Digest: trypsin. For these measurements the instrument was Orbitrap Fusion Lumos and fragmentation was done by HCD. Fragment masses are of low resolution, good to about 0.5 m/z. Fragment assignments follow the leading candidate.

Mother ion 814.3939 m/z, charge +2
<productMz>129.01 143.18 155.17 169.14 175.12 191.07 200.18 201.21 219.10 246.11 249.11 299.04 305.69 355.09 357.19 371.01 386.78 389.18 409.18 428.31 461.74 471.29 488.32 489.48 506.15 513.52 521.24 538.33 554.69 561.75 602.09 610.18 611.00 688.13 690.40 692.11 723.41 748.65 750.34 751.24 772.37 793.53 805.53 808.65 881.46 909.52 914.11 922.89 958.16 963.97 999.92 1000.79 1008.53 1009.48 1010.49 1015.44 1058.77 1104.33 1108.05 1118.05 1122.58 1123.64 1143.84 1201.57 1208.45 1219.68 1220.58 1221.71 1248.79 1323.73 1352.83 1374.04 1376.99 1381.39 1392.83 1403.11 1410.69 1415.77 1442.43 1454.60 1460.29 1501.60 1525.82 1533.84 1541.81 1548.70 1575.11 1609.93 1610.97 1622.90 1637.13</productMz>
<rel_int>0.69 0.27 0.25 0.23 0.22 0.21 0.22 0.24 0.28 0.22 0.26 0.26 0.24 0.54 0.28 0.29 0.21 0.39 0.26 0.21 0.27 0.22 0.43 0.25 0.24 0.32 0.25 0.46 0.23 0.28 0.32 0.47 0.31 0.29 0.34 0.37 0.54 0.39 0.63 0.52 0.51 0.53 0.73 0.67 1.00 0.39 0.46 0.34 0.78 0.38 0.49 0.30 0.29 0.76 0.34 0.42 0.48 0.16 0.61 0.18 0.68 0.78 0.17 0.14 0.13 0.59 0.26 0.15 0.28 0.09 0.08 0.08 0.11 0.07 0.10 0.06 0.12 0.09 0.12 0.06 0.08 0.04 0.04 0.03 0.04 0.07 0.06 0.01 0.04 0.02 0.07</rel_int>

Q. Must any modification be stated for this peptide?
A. No, nothing to report.

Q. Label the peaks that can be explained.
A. 175.12 y1, 191.07 a2, 201.21 b2-18, 219.10 b2, 389.18 b4-18, 409.18 y3, 488.32 b5-18 or b9(2+), 506.15 b5, 521.24 y4-17, 538.33 y4, 561.75 y9(2+), 750.34 y6, 805.53 precursor-18(2+), 881.46 y7, 1009.48 y8, 1010.49 y8 isotope, 1122.58 y9, 1201.57 b11-18, 1219.68 b11, 1220.58 b11 isotope, 1221.71 y10

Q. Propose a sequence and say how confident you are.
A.
#1 SMSTVIKMPDESFR	99%

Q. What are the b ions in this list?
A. b2, b5 and b11.

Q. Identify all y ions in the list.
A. y1, y3, y4, y6, y7, y8, y9 and y10.

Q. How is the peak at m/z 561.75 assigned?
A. The signal at m/z 561.75 corresponds to y9(2+), namely the last 9 residues (IKMPDESFR), charge 2+.